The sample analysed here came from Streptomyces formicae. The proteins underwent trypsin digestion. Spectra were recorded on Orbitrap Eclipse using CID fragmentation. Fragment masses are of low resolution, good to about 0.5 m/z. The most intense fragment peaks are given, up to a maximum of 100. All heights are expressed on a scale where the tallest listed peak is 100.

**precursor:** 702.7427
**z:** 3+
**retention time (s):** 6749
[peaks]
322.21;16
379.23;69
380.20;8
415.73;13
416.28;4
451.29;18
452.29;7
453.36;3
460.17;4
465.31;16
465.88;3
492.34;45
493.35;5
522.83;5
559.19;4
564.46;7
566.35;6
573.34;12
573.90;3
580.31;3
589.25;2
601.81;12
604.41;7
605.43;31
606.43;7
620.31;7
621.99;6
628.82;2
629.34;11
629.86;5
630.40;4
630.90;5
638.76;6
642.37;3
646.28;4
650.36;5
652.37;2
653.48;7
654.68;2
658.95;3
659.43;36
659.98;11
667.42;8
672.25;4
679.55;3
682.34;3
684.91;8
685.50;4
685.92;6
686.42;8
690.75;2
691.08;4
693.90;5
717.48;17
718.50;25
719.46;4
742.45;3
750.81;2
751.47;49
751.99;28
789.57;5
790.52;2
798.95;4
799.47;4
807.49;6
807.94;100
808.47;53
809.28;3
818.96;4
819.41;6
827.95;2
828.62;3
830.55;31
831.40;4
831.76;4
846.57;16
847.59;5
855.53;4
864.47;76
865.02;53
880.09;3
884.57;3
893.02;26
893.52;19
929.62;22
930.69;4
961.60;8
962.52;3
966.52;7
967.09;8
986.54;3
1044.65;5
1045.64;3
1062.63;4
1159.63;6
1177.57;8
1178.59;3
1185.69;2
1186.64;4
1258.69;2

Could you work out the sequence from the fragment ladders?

The precursor at m/z 702.7427 with charge 3+ has a neutral mass of 2105.206 Da.

y series, reading in from the C-terminus, initial value water plus a proton (19.018):
y2 322.21: +303.19 = possibly F + R, or M(+15.99) + R (order not shown)
y3 379.23: +57.02 = G
y4 492.34: +113.11 = L/I
y5 605.43: +113.09 = L/I
y6 718.50: +113.07 = L/I
y7 789.57: +71.07 = A
y8 846.57: +57.00 = G
y9 961.60: +115.03 = D
y10 1062.63: +101.03 = T
y11 1177.57: +114.94 = D
Mass difference, last y ion to MH+: 928.64 = a gap (residues unknown)

In the b series, reading runs from the N-terminus and begins at a proton (1.007):
b? 604.41: +603.40 = possibly L/I + W, after taking off the terminal +304.21 (order not shown)
b? 717.48: +113.07 = L/I
b? 830.55: +113.07 = L/I
b? 929.62: +99.07 = V

These singly charged ions give only part of the sequence: (603.40 Da)LLVDTDGALLLG(303.19 Da). I and L are not distinguished.

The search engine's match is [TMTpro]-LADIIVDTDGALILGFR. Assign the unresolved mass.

603.40: [TMTpro]-LAD, 603.355 by calculation
303.19: FR, 303.170 by calculation
Whole peptide: calculated 2105.206 Da, measured 2105.206.

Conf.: 0.99
Identified fragments: b13 2+ = 807.94, b14 2+ = 864.47, y3 = 379.23, b12 2+ = 751.47, y4 = 492.34, b10 2+ = 659.43, y5 = 605.43, b5 = 830.55, b15 2+ = 893.02, y6 = 718.50, b6 = 929.62, b4 = 717.48, b6 2+ = 465.31, y8 = 846.57, y2 = 322.21, b8 2+ = 573.34, y3 13C = 380.20, y11 = 1177.57, y9 = 961.60, y5 13C = 606.43, b3 = 604.41, y4 13C = 493.35, y8 13C = 847.59, y7 = 789.57, y6 13C = 719.46, b6 13C = 930.69, b5 13C = 831.40, y10 = 1062.63, y9 13C = 962.52, y11 13C = 1178.59, y7 13C = 790.52